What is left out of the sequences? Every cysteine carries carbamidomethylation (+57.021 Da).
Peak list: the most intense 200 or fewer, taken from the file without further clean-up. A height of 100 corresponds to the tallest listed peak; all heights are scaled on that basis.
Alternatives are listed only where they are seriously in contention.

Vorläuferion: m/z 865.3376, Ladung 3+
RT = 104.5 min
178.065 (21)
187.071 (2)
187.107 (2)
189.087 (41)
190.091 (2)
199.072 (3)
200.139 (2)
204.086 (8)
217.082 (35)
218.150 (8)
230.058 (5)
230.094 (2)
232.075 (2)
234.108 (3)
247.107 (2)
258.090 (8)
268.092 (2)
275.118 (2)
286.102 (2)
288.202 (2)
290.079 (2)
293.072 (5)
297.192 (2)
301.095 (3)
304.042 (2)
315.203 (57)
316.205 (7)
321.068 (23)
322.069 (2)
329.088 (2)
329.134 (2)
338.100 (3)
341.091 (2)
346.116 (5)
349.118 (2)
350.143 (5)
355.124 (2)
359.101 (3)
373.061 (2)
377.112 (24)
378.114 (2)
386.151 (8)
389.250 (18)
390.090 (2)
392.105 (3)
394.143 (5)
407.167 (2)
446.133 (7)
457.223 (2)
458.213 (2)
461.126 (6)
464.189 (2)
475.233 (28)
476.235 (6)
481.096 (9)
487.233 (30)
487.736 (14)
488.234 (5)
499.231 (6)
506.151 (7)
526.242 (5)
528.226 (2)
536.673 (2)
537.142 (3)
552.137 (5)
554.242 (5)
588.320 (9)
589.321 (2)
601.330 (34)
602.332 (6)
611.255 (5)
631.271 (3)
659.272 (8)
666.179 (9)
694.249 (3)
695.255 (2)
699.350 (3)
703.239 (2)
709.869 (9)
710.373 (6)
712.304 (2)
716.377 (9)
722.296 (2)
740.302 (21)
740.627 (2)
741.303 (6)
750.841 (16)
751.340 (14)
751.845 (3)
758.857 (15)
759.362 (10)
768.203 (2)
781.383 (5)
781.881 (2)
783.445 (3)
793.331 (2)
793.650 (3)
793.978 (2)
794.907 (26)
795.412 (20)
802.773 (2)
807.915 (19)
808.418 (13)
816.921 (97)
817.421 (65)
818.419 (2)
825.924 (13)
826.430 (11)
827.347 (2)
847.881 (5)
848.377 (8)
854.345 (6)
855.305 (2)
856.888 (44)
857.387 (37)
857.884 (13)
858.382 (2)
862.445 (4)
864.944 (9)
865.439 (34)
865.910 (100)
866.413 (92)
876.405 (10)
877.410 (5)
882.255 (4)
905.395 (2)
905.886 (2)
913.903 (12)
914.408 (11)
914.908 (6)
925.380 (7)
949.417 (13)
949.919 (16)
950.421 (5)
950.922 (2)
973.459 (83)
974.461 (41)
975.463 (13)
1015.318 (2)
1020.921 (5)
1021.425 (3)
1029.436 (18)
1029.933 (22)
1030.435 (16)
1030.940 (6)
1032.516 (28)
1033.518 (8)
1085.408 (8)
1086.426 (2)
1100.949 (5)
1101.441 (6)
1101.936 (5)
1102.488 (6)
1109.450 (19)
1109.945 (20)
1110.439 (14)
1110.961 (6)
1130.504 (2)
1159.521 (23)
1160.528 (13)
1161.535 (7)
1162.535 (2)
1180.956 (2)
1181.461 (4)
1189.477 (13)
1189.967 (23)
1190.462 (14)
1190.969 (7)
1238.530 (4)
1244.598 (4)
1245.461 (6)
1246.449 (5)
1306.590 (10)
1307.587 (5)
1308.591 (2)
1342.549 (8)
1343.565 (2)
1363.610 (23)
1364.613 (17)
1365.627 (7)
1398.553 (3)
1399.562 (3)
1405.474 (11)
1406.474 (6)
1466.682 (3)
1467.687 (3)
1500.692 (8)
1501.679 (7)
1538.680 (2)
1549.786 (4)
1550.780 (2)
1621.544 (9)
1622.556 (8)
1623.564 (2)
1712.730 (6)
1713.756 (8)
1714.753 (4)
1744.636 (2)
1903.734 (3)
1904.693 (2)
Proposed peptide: SECCCANPDHGFGEPCQLCPAK
Estimated probability: 99%
Close rivals: nothing close
PTMs: only the fixed ones
Formula: C103H156N32O37S5
Calculated monoisotopic mass: 2592.9913 Da
Error: -0.1 ppm
Bonds covered: 17 of 21
Measured neutral mass: 2592.991 Da
Residues whose order the peaks leave open: S1-E2, P8-D9, G13-E14, A21-K22
What each peak is:
y8	973.459
y3	315.203
y15(2+)	856.888
y8+i	974.461
a2	189.087
y15(2+)+i	857.387
b2	217.082
y8(2+)	487.233
y4	475.233
b3	377.112
y10	1159.521
y12	1363.610
internal CC	321.068
y18(2+)+i	1029.933
y19(2+)+i	1109.945
y19(2+)	1109.450
y18(2+)	1029.436
y12+i	1364.613
y17(2+)+i	949.919
y18(2+)+2i	1030.435
y13(2+)	750.841
y8(2+)+i	487.736
y13(2+)+i	751.340
y19(2+)+2i	1110.439
y10+i	1160.528
y17(2+)	949.417
y8+2i	975.463
y20(2+)	1189.477
y15(2+)+2i	857.884
y16(2+)	913.903
y16(2+)+i	914.408
y11	1306.590
y7	876.405
y5	588.320
y6	716.377
b14	1621.544
internal CCC	481.096
internal PCQ	386.151
y2	218.150
y15-H2O(2+)+i	848.377
b14+i	1622.556
internal PC	258.090
y12+2i	1365.627
y3+i	316.205
y10+2i	1161.535
internal CCAN	506.151
y21-NH3(2+)	1245.461
y19-NH3(2+)+i	1101.441
y18(2+)+3i	1030.940
y4+i	476.235
internal PCQL	499.231
y16(2+)+2i	914.908
y18-NH3(2+)	1020.921
y15-H2O(2+)	847.881
y19-NH3(2+)	1100.949
internal PDHGFG	611.255
y17(2+)+2i	950.421
internal CCCA	552.137
y8(2+)+2i	488.234
y11+i	1307.587
y7+i	877.410
internal CC-CO	293.072
internal PDH	350.143
internal CAN	346.116
y19-NH3(2+)+2i	1101.936
y20-NH3(2+)+i	1181.461
b7	882.255
b2-H2O	199.072
b4	537.142
y13(2+)+2i	751.845
y18-NH3(2+)+i	1021.425
internal CCA	392.105
b3-H2O	359.101
y6-NH3	699.350
y3-H2O	297.192
y16-NH3(2+)	905.395
a3	349.118
y20-NH3(2+)	1180.956
b14+2i	1623.564
internal GE	187.071
y11+2i	1308.591
y5+i	589.321
y4-H2O	457.223
internal PC-CO	230.094
y15(2+)+3i	858.382
a2+i	190.091
internal EC	290.079
y10+3i	1162.535
y17(2+)+3i	950.922
y2-H2O	200.139
internal PDHG	407.167
internal NPDH	464.189
internal CC+i	322.069
b6	768.203
b3+i	378.114
y4-NH3	458.213
internal CA	232.075

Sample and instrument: The specimen is from Homo sapiens. Proteins were proteolysed with trypsin. Ions fragmented via HCD.